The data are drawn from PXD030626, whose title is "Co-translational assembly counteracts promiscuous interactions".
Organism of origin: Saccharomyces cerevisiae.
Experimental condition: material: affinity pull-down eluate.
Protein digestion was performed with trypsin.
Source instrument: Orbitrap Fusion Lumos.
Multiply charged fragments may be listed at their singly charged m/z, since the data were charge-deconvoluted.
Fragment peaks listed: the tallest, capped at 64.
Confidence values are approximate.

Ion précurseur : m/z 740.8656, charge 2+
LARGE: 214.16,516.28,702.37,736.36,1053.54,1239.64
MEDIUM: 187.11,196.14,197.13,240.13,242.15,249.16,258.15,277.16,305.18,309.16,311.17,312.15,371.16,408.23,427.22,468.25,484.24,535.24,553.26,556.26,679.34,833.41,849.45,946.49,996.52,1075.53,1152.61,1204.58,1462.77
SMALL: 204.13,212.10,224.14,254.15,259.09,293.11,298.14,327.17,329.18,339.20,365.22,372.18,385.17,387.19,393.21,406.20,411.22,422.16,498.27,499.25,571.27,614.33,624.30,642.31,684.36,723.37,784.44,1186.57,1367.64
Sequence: IYEELMPSLEEK
Estimated confidence: almost certain, 99%
Modified residues: none | Formula: C66H105N13O23S | Species: Saccharomyces cerevisiae | Measured neutral mass: 1479.717 Da
Fragment ions: 702.37 y6; 833.41 y7; 946.49 y8; 1075.53 y9; 1204.58 y10; 1367.64 y11; 277.16 b2; 406.20 b3; 535.24 b4; 258.15 y2-18; 387.19 y3-18; 684.36 y6-18; 1186.57 y10-18; 249.16 a2; 372.18 int EEL; 422.16 int YEE; 427.22 int PSLE; 556.26 int PSLEE